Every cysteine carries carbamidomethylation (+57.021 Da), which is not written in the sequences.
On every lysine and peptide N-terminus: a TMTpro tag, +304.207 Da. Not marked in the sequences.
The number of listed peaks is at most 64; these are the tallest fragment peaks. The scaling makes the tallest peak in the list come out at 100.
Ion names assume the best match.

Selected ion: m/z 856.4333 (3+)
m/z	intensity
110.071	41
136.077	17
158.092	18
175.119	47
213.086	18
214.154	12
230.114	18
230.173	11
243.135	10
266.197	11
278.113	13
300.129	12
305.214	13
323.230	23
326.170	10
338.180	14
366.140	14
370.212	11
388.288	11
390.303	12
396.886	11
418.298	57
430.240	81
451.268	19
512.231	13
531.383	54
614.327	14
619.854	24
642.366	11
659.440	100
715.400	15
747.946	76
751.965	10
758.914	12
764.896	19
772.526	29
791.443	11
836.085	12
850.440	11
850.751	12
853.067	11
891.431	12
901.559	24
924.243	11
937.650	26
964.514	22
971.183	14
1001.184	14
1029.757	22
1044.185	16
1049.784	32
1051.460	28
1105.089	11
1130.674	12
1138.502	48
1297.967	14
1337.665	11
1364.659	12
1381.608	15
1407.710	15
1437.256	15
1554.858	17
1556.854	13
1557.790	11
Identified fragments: 175.119 [y1], 338.180 [y2], 451.268 [y3], 614.327 [y4], 891.431 [y6], 1051.460 [y7], 1138.502 [y8], 418.298 [b1], 531.383 [b2], 659.440 [b3], 772.526 [b4], 901.559 [b5], 1130.674 [b7], 158.092 [y1-NH3], 390.303 [a1], 850.440 [prec-H2O+++], 850.751 [prec-NH3+++], 300.129 [internal-QGN], 136.077 [imm. Y], 305.214 [intact tag]
Proposed peptide: LLQLETQGNQSCYNYLYR, 0.99
Theoretical neutral mass: 2566.2811 Da; Precursor mass error: -1.2 ppm; Explained intensity: 41%; Backbone bonds with an ion: 13 of 17; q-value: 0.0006; Source protein: Protein C1orf43 (C1orf43, Q9BWL3); Position in protein: 86-103; Taxon: Homo sapiens; Measured neutral mass: 2566.278 Da

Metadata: Species of origin: Homo sapiens. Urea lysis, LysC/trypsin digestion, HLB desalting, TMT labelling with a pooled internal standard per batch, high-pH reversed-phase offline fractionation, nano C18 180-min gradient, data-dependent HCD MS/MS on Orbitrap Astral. Recorded for this sample: run type: fraction series; material: spinal cord tissue; extract: high-pH reversed-phase peptide fraction; fraction: 06. The sample was digested using trypsin. Mass spectrometer: Orbitrap Astral. Fragmentation method: HCD.